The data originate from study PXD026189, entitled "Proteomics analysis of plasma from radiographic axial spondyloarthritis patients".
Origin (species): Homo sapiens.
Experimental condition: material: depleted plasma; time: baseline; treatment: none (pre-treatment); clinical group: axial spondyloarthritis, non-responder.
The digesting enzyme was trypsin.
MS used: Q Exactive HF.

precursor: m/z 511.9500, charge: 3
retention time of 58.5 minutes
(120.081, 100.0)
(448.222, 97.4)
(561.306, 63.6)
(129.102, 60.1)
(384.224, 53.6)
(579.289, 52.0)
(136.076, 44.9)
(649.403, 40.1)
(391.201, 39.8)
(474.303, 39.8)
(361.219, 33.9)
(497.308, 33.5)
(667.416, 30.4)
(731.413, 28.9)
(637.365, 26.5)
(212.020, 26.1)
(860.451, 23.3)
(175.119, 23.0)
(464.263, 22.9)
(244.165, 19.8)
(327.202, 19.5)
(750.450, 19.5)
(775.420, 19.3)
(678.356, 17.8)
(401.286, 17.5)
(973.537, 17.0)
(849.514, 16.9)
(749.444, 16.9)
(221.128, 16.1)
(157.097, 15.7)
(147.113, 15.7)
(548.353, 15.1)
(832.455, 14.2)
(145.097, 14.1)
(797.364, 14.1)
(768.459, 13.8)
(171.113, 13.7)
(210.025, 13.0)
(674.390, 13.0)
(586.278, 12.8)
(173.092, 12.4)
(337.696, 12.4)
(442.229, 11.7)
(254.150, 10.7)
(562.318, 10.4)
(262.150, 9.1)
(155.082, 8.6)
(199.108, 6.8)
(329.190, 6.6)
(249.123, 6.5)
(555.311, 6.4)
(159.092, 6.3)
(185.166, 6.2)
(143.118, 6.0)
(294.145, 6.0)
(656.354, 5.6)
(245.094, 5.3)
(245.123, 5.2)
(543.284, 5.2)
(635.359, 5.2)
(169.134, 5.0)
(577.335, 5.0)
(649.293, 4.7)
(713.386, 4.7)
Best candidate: PTKDIFTGLIGPM(ox)K (0.98)
Modifications: oxidation on M13 | Precursor mass error: +0.6 ppm | Protein: Ceruloplasmin (CP, P00450) | Protein positions: 545-558 | Organism: Homo sapiens | Cleavage: one end was not made by the enzyme
Ions assigned:
m/z 120.081: immonium F
m/z 448.222: y4
m/z 561.306: y5
m/z 129.102: y1-18
m/z 384.224: y4-64
m/z 391.201: y3
m/z 497.308: y5-64
m/z 667.416: y7-64
m/z 731.413: y7
m/z 860.451: b8
m/z 327.202: b3
m/z 973.537: b9
m/z 147.113: y1
m/z 832.455: y8
m/z 768.459: y8-64
m/z 171.113: a2
m/z 674.390: y6
m/z 337.696: y6(2+)
m/z 442.229: b4
m/z 199.108: b2
m/z 555.311: b5
m/z 294.145: y2